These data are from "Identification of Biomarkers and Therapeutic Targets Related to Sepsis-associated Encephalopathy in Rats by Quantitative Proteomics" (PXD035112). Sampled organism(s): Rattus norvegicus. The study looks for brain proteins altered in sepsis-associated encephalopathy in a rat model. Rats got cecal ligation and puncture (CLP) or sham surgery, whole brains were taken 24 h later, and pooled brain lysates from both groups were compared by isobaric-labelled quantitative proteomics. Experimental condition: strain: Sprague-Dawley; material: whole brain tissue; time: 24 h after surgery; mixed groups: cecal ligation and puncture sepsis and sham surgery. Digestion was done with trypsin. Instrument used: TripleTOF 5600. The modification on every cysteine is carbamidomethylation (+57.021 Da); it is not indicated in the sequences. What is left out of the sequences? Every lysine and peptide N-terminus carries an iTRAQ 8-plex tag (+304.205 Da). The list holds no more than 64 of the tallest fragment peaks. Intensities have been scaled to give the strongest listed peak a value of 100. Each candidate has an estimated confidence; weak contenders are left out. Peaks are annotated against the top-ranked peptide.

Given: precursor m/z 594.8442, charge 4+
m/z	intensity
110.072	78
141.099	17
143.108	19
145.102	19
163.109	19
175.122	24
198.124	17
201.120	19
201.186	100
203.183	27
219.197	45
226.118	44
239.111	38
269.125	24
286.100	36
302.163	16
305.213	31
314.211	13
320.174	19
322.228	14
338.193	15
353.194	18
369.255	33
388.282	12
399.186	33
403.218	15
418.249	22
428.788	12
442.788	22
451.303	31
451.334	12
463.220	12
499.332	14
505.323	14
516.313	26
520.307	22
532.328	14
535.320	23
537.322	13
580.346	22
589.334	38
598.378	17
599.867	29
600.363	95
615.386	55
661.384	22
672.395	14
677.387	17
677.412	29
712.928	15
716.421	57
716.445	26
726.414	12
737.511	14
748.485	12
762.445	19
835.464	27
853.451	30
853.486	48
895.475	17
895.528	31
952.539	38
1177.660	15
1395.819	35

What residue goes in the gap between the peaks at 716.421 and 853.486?
The match is histidine (H): gap 137.065, residue mass 137.059.

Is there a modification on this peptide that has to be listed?
Negative.

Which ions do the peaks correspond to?
175.122,y1 +R
516.313,y4 +LVE
615.386,y5 +V
716.421,y6 +T
853.486,y7 +H
952.539,y8 +V
1177.660,y10 +PQ
589.334,y10^2
737.511,b1 +K
369.255,b1^2
442.788,b2^2 +F
499.332,b3^2 +L
600.363,b5^2 +SD
712.928,b7^2 +PQ
762.445,b8^2 +V
835.464,y7-H2O
418.249,y7-H2O^2
110.072,immonium H
305.213,cleaved tag

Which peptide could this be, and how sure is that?
KFLSDPQVHTVLVER
Probability correct: 0.99

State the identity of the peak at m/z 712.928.
That's b7^2 at m/z 712.928, in other words the first 7 residues (KFLSDPQ), charge 2+.

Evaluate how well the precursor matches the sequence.
The calculated m/z equals 594.8519; accordingly, the error equals -13.0 ppm.

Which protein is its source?
Cytoplasmic dynein 1 heavy chain 1 (Dync1h1, P38650), residues 65 to 79 (shared; other genes: 1).

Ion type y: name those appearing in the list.
y1, y4, y5, y6, y7, y8 and y10.